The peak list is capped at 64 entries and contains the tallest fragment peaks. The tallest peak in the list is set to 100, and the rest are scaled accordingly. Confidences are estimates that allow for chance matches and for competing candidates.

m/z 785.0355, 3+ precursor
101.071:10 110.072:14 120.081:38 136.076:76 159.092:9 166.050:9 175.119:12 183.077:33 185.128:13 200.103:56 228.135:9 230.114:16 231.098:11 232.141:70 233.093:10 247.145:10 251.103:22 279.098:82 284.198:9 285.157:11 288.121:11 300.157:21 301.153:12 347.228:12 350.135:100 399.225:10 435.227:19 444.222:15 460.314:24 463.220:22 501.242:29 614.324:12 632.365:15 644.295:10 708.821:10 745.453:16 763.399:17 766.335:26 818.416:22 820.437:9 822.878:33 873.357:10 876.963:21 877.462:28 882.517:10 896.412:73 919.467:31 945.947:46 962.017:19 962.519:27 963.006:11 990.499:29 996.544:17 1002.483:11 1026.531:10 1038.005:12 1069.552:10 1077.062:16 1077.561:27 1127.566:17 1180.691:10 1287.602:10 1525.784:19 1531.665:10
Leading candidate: YDALVFIDEC[Carbamidomethyl]HATGFLGPN[Deamidated]GR
Probability: 0.99
Elemental formula: C105H153N27O33S | Calculated monoisotopic mass: 2352.0845 Da | Precursor error: +0.1 ppm | Share of listed intensity explained: 65% | Bonds covered: 17 of 20 | Protein: 2-amino-3-ketobutyrate coenzyme A ligase, mitochondrial (GCAT, A0A8V0YA85) | Species: Gallus gallus | Observed mass: 2352.085 Da | Order not shown by the fragments: Y1-D2, G14-F15, P18-N19
Peak labels:
ion	m/z
imm. H	110.072
imm. F	120.081
imm. Y	136.076
y1	175.119
internal-AL	185.128
internal-ATG	230.114
y2	232.141
internal-VF	247.145
a2	251.103
b2	279.098
internal-ALV	284.198
internal-DAL	300.157
b3	350.135
internal-DALV	399.225
a4	435.227
y4	444.222
b4	463.220
y5	501.242
y6	614.324
y12++	644.295
y13++	708.821
y14++	766.335
y8	818.416
y15++	822.878
y16++	896.412
y9	919.467
y17++	945.947
y10	990.499
y18++	1002.483
y19++	1038.005
y11	1127.566
y12	1287.602
y14	1531.665

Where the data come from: Recorded for this sample: organism: Gallus gallus; fraction: high-pH fraction 7. Proteins were proteolysed with trypsin. These are HCD spectra acquired on Q Exactive.